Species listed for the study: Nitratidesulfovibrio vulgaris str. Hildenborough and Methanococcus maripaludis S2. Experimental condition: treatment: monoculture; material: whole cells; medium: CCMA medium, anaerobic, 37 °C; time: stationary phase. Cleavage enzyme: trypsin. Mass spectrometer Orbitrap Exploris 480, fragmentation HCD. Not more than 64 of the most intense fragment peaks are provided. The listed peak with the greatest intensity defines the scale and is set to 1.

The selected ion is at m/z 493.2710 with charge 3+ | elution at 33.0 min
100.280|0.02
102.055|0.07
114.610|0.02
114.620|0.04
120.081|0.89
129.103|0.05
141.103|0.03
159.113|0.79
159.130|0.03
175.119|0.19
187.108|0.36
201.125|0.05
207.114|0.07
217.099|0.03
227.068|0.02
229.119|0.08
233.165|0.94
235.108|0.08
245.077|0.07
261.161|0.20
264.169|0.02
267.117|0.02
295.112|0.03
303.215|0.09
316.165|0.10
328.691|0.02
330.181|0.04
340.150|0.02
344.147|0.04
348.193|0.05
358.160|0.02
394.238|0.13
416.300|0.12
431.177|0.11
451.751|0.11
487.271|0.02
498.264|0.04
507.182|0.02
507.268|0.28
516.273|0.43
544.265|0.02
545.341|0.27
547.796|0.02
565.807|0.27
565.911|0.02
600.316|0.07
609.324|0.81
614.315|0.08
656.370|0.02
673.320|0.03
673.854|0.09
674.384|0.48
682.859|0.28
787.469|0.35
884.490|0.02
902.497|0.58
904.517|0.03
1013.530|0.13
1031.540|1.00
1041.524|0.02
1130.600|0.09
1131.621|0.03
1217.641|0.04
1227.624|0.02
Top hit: LFSVEDLEELKR
Probability: 0.99
Formula: C66H108N16O22
Share of listed intensity explained: 94%
Protein match: Conserved archaeal protein (MMP0979, Q6LYL2)
Location: 125-136
Taxon: Methanococcus maripaludis
Order not fixed by the main ion series: none
Labelled peaks: 102.055 is imm E; 120.081 is imm F; 159.113 is int SV-CO; 175.119 is y1+; 187.108 is int SV; 201.125 is int VE-CO; 207.114 is int FS-CO; 217.099 is int FS-H2O; 227.068 is int ED-H2O; 229.119 is int VE; 233.165 is a2+; 235.108 is int FS; 245.077 is int ED; 261.161 is b2+; 264.169 is y4-H2O++; 303.215 is y2+; 328.691 is y5-H2O++; 330.181 is b3-H2O+; 340.150 is int EDL-H2O; 344.147 is int VED; 348.193 is b3+; 358.160 is int EDL; 394.238 is y6++; 416.300 is y3+; 431.177 is int SVED; 451.751 is y7++; 487.271 is parent-H2O+++; 507.268 is y8-H2O++; 516.273 is y8++; 545.341 is y4+; 565.807 is y9++; 600.316 is y10-H2O++; 609.324 is y10++; 656.370 is y5-H2O+; 673.320 is b6-H2O+; 673.854 is y11-H2O++; 674.384 is y5+; 682.859 is y11++; 787.469 is y6+; 884.490 is y7-H2O+; 902.497 is y7+; 1013.530 is y8-H2O+; 1031.540 is y8+; 1130.600 is y9+; 1217.641 is y10+